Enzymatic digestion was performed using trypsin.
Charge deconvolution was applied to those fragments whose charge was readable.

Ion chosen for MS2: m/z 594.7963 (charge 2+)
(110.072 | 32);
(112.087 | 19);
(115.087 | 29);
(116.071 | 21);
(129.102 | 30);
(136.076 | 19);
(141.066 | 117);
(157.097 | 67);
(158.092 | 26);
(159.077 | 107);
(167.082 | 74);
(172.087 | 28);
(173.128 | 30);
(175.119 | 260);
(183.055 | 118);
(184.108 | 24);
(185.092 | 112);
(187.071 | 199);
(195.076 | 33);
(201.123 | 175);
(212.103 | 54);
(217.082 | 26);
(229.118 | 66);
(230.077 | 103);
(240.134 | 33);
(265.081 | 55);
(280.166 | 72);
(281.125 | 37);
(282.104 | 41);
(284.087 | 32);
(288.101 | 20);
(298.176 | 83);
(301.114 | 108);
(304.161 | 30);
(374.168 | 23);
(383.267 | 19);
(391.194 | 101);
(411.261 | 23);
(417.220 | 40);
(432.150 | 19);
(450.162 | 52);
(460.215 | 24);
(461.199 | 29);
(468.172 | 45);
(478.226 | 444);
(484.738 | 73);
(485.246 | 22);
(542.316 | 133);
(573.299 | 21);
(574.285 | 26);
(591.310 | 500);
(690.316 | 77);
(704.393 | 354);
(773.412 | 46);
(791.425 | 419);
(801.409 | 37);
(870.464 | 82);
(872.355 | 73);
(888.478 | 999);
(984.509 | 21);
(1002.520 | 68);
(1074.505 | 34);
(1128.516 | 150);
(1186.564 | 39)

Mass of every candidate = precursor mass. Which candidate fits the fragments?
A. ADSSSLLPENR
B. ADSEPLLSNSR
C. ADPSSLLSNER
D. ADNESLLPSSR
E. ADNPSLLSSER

ADNPSLLSSER, choice E.

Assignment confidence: 99%
Annotated peaks:
888.478 → y8
591.310 → y5
478.226 → y4
791.425 → y7
704.393 → y6
175.119 → y1
187.071 → b2
201.123 → int. SL
185.092 → int. PS
301.114 → b3
159.077 → a2
230.077 → int. DN
391.194 → y3
298.176 → int. PSL
870.464 → y8-H2O
167.082 → int. PS-H2O
280.166 → int. PSL-H2O
1002.520 → y9
157.097 → int. PS-CO
212.103 → int. NP
773.412 → y7-H2O
468.172 → b5-NH3
284.087 → b3-NH3
304.161 → y2
173.128 → int. SL-CO
461.199 → y4-NH3
158.092 → y1-NH3
574.285 → y5-NH3
217.082 → int. SE
184.108 → int. NP-CO
460.215 → y4-H2O
411.261 → int. PSLL
374.168 → y3-NH3
573.299 → y5-H2O
984.509 → y9-H2O
112.087 → Imm-R-NH3